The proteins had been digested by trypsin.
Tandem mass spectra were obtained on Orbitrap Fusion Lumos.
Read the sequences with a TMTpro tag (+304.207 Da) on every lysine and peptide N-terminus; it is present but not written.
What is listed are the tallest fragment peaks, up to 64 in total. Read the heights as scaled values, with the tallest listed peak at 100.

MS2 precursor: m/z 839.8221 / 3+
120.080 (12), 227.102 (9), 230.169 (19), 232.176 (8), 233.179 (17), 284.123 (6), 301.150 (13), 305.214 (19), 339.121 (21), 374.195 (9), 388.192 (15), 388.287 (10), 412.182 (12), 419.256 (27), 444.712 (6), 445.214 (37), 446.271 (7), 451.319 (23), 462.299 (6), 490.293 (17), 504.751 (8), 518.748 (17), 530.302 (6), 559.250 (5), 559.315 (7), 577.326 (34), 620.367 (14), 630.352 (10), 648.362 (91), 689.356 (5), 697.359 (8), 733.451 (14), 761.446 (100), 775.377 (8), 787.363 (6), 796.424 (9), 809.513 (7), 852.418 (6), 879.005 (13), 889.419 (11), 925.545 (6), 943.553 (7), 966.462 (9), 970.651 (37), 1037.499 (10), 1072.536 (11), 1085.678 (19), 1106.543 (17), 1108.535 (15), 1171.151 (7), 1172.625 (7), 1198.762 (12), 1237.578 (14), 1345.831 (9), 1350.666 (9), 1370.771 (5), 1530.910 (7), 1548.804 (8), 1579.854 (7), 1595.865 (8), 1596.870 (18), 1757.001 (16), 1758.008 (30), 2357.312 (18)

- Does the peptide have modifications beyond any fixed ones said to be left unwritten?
  No, nothing to report.

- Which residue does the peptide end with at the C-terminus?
  K, that is, lysine.

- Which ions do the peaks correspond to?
  - 451.32: y1 +K
- 970.65: y3 +SK
- 1085.68: y4 +D
- 1198.76: y5 +I
- 1345.83: y6 +F
- 1530.91: y8 +GQ
- 1757.00: y10 +PE
- 879.01: y10(2+)
- 419.26: b1 +N
- 490.29: b2 +A
- 577.33: b3 +S
- 648.36: b4 +A
- 761.45: b5 +I
- 1172.63: b9
- 559.32: b3-18
- 630.35: b4-18
- 462.30: a2
- 620.37: a4
- 733.45: a5
- 227.10: PE internal
- 284.12: PEG internal
- 412.18: PEGQ internal
- 559.25: PEGQF internal
- 120.08: imm F
- 305.21: tag ion
- 1758.01: y10 iso1

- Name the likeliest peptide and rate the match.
  NASAIPEGQFIDSKK
Match probability: 99%